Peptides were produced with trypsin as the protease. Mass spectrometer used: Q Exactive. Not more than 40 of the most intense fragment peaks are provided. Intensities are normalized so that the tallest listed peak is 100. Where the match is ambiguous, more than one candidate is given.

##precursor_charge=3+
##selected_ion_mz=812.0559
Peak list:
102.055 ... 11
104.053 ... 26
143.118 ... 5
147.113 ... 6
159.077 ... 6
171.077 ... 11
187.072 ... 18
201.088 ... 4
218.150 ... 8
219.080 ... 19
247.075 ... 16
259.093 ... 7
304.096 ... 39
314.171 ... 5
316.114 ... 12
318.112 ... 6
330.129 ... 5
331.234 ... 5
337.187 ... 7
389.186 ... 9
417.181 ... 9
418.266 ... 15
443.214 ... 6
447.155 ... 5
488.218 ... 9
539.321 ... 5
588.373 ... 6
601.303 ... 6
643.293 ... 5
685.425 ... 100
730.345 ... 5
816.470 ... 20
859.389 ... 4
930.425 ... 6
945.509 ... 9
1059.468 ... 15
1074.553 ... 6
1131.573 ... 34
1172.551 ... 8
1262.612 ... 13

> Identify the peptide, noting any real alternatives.
DMGIALEEAELMGEEMPGLSLAK (prob. 99%)

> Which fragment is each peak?
y7+ 685.425, b3+ 304.096, y11+ 1131.573, imm. M 104.053, y8+ 816.470, a2+ 219.080, internal GE 187.072, b2+ 247.075, b10+ 1059.468, y4+ 418.266, y12+ 1262.612, internal GEE 316.114, imm. E 102.055, a4+ 389.186, b5+ 488.218, y9+ 945.509, b4+ 417.181, b11+ 1172.551, y2+ 218.150, internal EE 259.093, b9+ 930.425, y1+ 147.113, y6+ 588.373, internal MGE 318.112, internal ALEE 443.214, y10+ 1074.553, b6+ 601.303, internal GE-CO 159.077, y3+ 331.234, internal ALE 314.171, internal EEA 330.129, b7+ 730.345, internal PGLSLA 539.321, internal MGEE 447.155, b8+ 859.389, internal EA 201.088

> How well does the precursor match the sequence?
The calculated value is m/z 812.0565, and the resulting error is -0.8 ppm.